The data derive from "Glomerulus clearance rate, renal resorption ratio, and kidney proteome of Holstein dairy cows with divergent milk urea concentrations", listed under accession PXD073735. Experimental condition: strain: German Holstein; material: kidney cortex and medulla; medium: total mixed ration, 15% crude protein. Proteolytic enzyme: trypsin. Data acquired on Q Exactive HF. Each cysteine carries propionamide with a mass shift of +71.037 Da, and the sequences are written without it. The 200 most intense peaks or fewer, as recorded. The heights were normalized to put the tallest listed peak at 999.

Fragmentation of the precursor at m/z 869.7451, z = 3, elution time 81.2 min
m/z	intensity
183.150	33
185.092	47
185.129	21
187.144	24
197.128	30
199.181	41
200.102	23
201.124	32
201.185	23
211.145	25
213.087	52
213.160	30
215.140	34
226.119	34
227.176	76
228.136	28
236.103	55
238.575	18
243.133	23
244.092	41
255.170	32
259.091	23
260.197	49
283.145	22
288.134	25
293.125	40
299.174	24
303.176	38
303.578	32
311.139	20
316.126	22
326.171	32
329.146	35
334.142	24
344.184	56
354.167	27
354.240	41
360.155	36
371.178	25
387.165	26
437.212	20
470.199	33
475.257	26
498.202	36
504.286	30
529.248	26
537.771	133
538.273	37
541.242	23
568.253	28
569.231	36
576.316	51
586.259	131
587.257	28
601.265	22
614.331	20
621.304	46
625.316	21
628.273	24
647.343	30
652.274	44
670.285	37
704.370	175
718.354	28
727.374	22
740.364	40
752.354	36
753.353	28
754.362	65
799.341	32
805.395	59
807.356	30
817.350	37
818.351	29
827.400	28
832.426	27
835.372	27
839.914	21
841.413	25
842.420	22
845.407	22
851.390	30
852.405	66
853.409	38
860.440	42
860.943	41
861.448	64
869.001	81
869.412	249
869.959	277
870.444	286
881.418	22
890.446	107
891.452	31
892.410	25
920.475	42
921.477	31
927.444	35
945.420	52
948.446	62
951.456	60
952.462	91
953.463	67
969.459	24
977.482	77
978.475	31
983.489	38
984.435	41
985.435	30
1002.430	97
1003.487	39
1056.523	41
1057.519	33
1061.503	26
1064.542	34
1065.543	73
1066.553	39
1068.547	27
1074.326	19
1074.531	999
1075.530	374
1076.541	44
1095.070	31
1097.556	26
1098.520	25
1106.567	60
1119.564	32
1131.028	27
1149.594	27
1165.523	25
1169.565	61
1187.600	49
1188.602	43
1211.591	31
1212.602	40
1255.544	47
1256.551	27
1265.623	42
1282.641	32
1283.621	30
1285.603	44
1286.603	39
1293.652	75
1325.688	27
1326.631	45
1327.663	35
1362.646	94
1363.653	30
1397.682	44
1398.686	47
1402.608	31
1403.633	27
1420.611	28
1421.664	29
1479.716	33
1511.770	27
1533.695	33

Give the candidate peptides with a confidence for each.
QAEWAPDFGPSSFIPSWGATATGAR - very high

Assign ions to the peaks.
[(183.15, "internal-IP-CO"), (185.09, "internal-PS"), (200.10, "b2"), (211.15, "internal-IP"), (213.09, "internal-PD"), (303.18, "y3"), (311.14, "b3-H2O"), (329.15, "b3"), (360.16, "internal-PDF"), (387.17, "internal-AEW"), (437.21, "y9-NH3^2"), (470.20, "internal-WAPD"), (475.26, "y5"), (498.20, "b4-NH3"), (529.25, "y11-NH3^2"), (537.77, "y11^2"), (538.27, "y11^2 13C"), (568.25, "b5-H2O"), (569.23, "b5-NH3"), (576.32, "y6"), (586.26, "b5"), (587.26, "b5 13C"), (601.27, "internal-PDFGPS"), (647.34, "y7"), (704.37, "y8"), (890.45, "y9"), (891.45, "y9 13C"), (945.42, "b8"), (977.48, "y10"), (984.44, "b9-H2O"), (985.44, "b9-H2O 13C"), (1002.43, "b9"), (1056.52, "y11-H2O"), (1057.52, "y11-H2O 13C"), (1074.53, "y11"), (1075.53, "y11 13C"), (1076.54, "y11 13C2"), (1131.03, "y22-H2O^2"), (1187.60, "y12"), (1188.60, "y12 13C"), (1255.54, "b12-H2O"), (1256.55, "b12-H2O 13C"), (1402.61, "b13-H2O"), (1420.61, "b13"), (1533.70, "b14")]

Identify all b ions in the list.
b2, b3, b5, b8, b9, b13 and b14.

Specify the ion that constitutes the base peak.
Ion y11 is the peak at m/z 1074.531: the last 11 residues (PSWGATATGAR), charge 1+.

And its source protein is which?
Formimidoyltransferase-cyclodeaminase (FTCD, A0A3Q1MBB6), residues 239 to 263.